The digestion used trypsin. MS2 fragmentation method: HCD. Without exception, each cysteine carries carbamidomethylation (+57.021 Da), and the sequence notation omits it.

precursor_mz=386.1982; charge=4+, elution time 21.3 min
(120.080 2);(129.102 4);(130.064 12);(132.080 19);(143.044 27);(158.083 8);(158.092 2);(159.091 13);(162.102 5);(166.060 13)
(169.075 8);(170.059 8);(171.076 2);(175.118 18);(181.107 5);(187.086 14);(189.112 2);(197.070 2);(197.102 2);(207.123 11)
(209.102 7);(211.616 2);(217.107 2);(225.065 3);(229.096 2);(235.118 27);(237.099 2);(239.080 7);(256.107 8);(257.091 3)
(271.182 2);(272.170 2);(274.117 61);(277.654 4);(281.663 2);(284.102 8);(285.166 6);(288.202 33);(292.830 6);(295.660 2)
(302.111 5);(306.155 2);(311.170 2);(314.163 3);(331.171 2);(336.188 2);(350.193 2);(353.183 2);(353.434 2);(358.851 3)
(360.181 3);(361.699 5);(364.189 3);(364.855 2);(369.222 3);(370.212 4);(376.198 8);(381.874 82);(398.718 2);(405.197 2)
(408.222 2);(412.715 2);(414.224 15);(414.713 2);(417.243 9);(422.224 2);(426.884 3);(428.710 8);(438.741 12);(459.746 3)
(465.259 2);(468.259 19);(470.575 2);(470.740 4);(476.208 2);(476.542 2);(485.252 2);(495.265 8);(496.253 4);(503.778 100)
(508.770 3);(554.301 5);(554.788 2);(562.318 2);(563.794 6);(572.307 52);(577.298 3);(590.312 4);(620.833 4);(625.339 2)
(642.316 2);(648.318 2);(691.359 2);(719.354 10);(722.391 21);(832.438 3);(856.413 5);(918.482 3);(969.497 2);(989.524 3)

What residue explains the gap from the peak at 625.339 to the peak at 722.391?
It works out to 97.052, which fits proline (P) (residue mass 97.053).

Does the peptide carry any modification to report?
The answer is no.

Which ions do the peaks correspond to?
y1-NH3	158.092
Imm-W	159.091
y1	175.118
int HA-CO	181.107
int PH-CO	207.123
int HA	209.102
int PH	235.118
a2	274.117
y4++	277.654
b2-H2O	284.102
int AGR	285.166
y2	288.202
b2	302.111
int PHA	306.155
y9+++	336.188
y6-NH3++	353.183
y6++	361.699
y10+++	381.874
y11+++	414.224
y3	417.243
int HAGR	422.224
y8-NH3++	459.746
y8++	468.259
y9-NH3++	495.265
y9++	503.778
y4	554.301
y10-NH3++	563.794
y10++	572.307
y11++	620.833
y5	625.339
y6	722.391
y8-NH3	918.482
y9-NH3	989.524

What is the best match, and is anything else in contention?
DWPHAGRPAHELR (0.99)

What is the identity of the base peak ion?
The ion y9++ accounts for m/z 503.778: the last 9 residues (AGRPAHELR), charge 2+.

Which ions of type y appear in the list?
y1, y2, y3, y4, y5, y6, y8, y9, y10 and y11.